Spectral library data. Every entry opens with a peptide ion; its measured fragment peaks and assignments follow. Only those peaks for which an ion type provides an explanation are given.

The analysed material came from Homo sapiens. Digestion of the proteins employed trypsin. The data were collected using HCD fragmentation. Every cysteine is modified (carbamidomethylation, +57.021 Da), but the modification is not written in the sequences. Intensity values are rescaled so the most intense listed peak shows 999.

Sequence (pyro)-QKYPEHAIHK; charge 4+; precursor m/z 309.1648
(605.351 48) = y5
(548.283 54) = internal PEHAI
(500.250 56) = b4
(472.254 52) = a4
(468.292 144) = y4
(459.246 47) = internal HAIH
(450.282 47) = y4-H2O
(435.198 85) = internal PEHA
(416.227 73) = y7^2
(403.197 462) = b3
(397.255 76) = y3
(385.186 345) = b3-H2O
(383.679 55) = b6^2
(375.202 147) = a3
(364.161 51) = internal PEH
(358.695 112) = y6-H2O^2
(338.146 98) = internal EHA
(322.187 232) = internal HAI
(320.135 215) = internal EHA-H2O
(303.179 140) = y5^2
(284.171 298) = y2
(267.109 81) = internal EH
(266.161 220) = y2-H2O
(251.150 87) = internal IH
(249.098 254) = internal EH-H2O
(240.134 424) = b2
(227.102 56) = internal PE
(222.123 247) = b2-H2O
(209.103 141) = internal HA
(202.455 49) = y5^3
(199.108 100) = internal PE-CO
(181.108 43) = internal HA-CO
(147.113 178) = y1
(136.076 912) = imm. Y
(130.086 229) = y1-NH3
(129.102 999) = y1-H2O
Probability: 99%

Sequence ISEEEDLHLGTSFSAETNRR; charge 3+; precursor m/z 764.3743
(1208.566 51) = y11-NH3
(1089.513 441) = y19^2
(1080.503 118) = y19-H2O^2
(1045.990 303) = y18^2
(981.976 299) = y17^2 iso1
(981.477 140) = y17^2
(972.468 999) = y17-H2O^2
(953.431 59) = b8
(916.959 221) = y16^2
(852.930 312) = y15^2 iso1
(852.435 252) = y15^2
(795.418 407) = y14^2 iso1
(794.918 318) = y14^2
(758.373 331) = p-H2O^3
(738.376 516) = y13^2
(729.865 64) = y13-NH3^2
(727.009 467) = y19^3 iso1
(726.674 231) = y19^3
(703.282 62) = b6
(697.665 129) = y18^3
(670.347 206) = y12^2 iso1
(669.845 195) = y12^2
(613.803 341) = y11^2 iso1
(613.307 284) = y11^2
(312.157 64) = b3-H2O
(201.125 53) = b2
(183.114 59) = b2-H2O
(175.120 115) = y1
(173.130 120) = a2
(110.072 833) = imm. H
Probability: 99%

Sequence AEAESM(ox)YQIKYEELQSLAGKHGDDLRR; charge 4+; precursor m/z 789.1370
(979.506 68) = y8-NH3
(889.450 77) = y22^3
(868.446 90) = y7
(783.428 199) = y14^2
(726.886 200) = y13^2
(718.376 92) = y13-NH3^2
(717.880 71) = y13-H2O^2
(662.856 268) = y12^2
(619.348 60) = y11^2
(562.797 123) = y10^2
(559.330 157) = y4
(527.280 116) = y9^2
(444.303 145) = y3
(434.722 97) = y7^2
(292.129 118) = internal YQ
(288.119 55) = internal AES
(272.124 217) = b3
(235.074 83) = internal SM(ox)
(201.087 999) = b2
(175.119 367) = y1
(173.092 831) = a2
(136.076 168) = imm. Y
Probability: 99%